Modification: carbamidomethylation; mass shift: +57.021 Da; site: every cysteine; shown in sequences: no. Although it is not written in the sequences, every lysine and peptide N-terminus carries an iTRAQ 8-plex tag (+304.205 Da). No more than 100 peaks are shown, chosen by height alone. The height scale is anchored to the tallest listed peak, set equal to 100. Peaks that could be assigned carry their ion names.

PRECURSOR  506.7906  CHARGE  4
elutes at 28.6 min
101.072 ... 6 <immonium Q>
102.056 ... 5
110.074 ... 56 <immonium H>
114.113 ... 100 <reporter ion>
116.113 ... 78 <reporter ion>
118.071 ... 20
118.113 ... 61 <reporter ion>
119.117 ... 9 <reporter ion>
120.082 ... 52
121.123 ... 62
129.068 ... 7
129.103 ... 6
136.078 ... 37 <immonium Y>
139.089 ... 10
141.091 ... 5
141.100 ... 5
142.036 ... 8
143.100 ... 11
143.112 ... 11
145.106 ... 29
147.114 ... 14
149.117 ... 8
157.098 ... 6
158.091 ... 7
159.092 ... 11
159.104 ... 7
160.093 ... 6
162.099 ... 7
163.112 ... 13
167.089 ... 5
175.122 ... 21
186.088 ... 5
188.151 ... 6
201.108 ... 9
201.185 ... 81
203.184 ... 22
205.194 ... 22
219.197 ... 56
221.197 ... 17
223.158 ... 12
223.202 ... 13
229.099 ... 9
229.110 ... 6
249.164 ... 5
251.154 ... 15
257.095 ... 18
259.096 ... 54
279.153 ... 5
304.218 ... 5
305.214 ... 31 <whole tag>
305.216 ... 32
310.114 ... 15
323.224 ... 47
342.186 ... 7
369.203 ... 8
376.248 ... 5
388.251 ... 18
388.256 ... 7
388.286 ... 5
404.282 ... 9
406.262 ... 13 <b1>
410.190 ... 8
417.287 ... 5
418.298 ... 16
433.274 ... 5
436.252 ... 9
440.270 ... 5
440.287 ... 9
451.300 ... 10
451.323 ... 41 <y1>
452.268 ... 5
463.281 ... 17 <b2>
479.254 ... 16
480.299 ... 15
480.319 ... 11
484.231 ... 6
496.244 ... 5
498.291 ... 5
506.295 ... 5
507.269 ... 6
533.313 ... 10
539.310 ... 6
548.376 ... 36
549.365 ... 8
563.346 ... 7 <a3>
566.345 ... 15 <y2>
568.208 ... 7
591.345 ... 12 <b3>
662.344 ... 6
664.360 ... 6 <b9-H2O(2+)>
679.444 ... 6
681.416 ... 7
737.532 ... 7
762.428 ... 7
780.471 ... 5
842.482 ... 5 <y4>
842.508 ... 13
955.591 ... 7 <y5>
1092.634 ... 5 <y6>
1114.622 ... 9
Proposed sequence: TGQPMIHIYLDK
Confidence in the match: 99%
Modified residues: only the fixed ones
Monoisotopic mass: 2023.1386 Da
Cleavages seen: 8 of 11
Source protein: EWS RNA binding protein 1 (EWSR1, A0ABI8AGJ4)
Location: 398-409

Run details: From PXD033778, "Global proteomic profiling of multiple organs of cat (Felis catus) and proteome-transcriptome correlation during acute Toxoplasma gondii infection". The sample was prepared from Felis catus. Sample details: time: 7 days post-infection. The enzyme used for digestion was trypsin. MS instrument: TripleTOF 5600.